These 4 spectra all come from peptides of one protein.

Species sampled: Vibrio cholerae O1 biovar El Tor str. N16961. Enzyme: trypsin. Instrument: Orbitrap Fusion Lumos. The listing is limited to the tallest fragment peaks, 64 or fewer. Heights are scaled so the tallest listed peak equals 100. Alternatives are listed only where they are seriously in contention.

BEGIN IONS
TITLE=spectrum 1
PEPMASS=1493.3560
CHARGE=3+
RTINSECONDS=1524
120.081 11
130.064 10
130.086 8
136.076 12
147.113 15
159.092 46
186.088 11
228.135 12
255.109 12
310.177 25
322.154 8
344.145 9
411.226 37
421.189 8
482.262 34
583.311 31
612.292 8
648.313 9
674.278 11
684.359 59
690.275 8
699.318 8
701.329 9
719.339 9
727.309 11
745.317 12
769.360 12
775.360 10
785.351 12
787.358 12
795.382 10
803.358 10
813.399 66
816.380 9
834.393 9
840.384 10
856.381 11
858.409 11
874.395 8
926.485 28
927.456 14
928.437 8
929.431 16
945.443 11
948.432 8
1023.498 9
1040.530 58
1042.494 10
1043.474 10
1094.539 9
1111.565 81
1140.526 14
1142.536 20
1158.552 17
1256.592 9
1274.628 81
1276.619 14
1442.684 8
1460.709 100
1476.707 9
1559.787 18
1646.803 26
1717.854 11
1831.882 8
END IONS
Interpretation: LDDSWGLAANVGFDYM[Oxidation]LNDSWFLNASVWYANIETTATYK
ID confidence: high
Annotation: 120.081 immonium F; 130.086 y1-NH3; 136.076 immonium Y; 147.113 y1; 159.092 immonium W; 186.088 int. AN; 228.135 int. LN; 310.177 y2; 344.145 b3; 411.226 y3; 421.189 int. SWF; 482.262 y4; 583.311 y5; 674.278 b6; 684.359 y6; 769.360 b7-H2O; 787.358 b7; 795.382 y7-H2O; 813.399 y7; 840.384 b8-H2O; 858.409 b8; 926.485 y8; 929.431 b9; 1023.498 y9-NH3; 1040.530 y9; 1043.474 b10; 1094.539 y10-NH3; 1111.565 y10; 1142.536 b11; 1274.628 y11; 1442.684 y12-H2O; 1460.709 y12; 1559.787 y13; 1646.803 y14; 1717.854 y15; 1831.882 y16

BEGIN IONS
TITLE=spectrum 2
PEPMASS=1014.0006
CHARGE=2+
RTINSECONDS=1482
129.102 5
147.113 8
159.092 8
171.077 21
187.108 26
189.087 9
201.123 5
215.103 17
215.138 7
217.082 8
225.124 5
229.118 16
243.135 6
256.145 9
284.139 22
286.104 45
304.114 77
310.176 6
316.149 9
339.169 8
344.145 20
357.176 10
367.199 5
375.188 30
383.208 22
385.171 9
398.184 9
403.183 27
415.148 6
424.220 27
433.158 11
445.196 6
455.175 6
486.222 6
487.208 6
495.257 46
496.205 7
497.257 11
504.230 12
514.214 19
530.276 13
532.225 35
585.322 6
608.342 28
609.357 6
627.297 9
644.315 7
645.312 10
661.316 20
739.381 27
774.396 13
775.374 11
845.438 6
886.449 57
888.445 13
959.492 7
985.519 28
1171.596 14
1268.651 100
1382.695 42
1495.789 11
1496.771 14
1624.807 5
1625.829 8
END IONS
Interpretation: STDVEINPWVFMIAGGYK
ID confidence: very high
Annotation: 129.102 y1-H2O; 147.113 y1; 159.092 immonium W; 171.077 b2-H2O; 187.108 int. DV-CO; 189.087 b2; 201.123 int. VE-CO; 215.103 int. DV; 215.138 int. EI-CO; 217.082 int. TD; 225.124 int. EI-H2O; 229.118 int. VE; 243.135 int. EI; 256.145 int. PW-CO; 284.139 int. PW; 286.104 b3-H2O; 304.114 b3; 310.176 y2; 316.149 int. TDV; 339.169 int. EIN-H2O; 344.145 int. DVE; 357.176 int. EIN; 367.199 y3; 375.188 a4; 383.208 int. PWV; 385.171 b4-H2O; 398.184 int. NPW; 403.183 b4; 424.220 y4; 445.196 int. TDVE; 495.257 y5; 504.230 a5; 514.214 b5-H2O; 530.276 int. PWVF; 532.225 b5; 608.342 y6; 627.297 b6-H2O; 645.312 b6; 661.316 int. PWVFM; 739.381 y7; 774.396 int. PWVFMI; 886.449 y8; 985.519 y9; 1171.596 y10; 1268.651 y11; 1382.695 y12; 1495.789 y13; 1624.807 y14

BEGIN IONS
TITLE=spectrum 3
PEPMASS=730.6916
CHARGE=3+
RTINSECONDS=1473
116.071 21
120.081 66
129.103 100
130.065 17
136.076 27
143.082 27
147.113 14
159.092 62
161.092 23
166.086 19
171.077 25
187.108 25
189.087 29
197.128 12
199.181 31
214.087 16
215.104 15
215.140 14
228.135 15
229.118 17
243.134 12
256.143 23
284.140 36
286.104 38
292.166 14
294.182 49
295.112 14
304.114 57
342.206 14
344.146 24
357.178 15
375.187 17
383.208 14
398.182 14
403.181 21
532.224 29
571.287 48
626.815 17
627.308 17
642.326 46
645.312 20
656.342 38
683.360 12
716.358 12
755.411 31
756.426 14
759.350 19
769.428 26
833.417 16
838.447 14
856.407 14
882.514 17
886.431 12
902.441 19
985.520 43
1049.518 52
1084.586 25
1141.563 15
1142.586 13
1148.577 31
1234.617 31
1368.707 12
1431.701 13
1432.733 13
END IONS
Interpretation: STDVEINPWVFM[Oxidation]IAGGYKF
ID confidence: very high
Annotation: 120.081 immonium F; 136.076 immonium Y; 159.092 immonium W; 161.092 a2; 166.086 y1; 171.077 b2-H2O; 187.108 int. DV-CO; 189.087 b2; 215.104 int. DV; 215.140 int. EI-CO; 228.135 int. IN; 229.118 int. VE; 243.134 int. EI; 256.143 int. PW-CO; 284.140 int. PW; 286.104 b3-H2O; 292.166 int. YK; 294.182 y2; 295.112 int. FM[Oxidation]; 304.114 b3; 344.146 int. DVE; 357.178 int. EIN; 375.187 a4; 383.208 int. PWV; 398.182 int. NPW; 403.181 b4; 532.224 b5; 571.287 y5; 627.308 b6-H2O; 642.326 y6; 645.312 b6; 716.358 y12^2; 755.411 y7; 759.350 b7; 838.447 y8-CH4SO; 856.407 b8; 902.441 y8; 985.520 y9-CH4SO; 1049.518 y9; 1084.586 y10-CH4SO; 1141.563 b10; 1148.577 y10; 1431.701 y12

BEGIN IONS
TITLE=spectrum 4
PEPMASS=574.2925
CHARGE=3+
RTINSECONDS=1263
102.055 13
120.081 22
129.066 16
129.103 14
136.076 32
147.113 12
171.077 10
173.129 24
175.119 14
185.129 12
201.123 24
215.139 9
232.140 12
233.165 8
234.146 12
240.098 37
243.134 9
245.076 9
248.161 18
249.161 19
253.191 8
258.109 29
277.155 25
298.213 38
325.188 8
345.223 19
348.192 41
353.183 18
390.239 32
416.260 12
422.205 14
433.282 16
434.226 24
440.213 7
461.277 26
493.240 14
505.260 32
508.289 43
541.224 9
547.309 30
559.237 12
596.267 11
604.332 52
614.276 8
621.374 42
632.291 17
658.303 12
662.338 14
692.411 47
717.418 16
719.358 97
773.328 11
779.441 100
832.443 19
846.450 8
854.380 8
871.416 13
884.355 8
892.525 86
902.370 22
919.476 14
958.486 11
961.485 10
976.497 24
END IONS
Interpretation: ISTSGGELGSLGDIGETK
ID confidence: very high
Annotation: 102.055 immonium E; 129.103 y1-H2O; 147.113 y1; 173.129 a2; 201.123 b2; 248.161 y2; 434.226 y4; 547.309 y5; 614.276 b7-H2O; 632.291 b7; 662.338 y6; 719.358 y7; 832.443 y8; 871.416 b10-H2O; 919.476 y9; 958.486 y10-H2O; 976.497 y10

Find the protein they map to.
Outer membrane protein W (ompW, P17266).

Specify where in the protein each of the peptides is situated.
ISTSGGELGSLGDIGETK (86-103), LDDSWGLAANVGFDYMLNDSWFLNASVWYANIETTATYK (154-192), STDVEINPWVFMIAGGYK (199-216), STDVEINPWVFMIAGGYKF (199-217).

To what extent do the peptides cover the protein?
Of the 217 residues in the protein, the peptides cover 76, or 35%.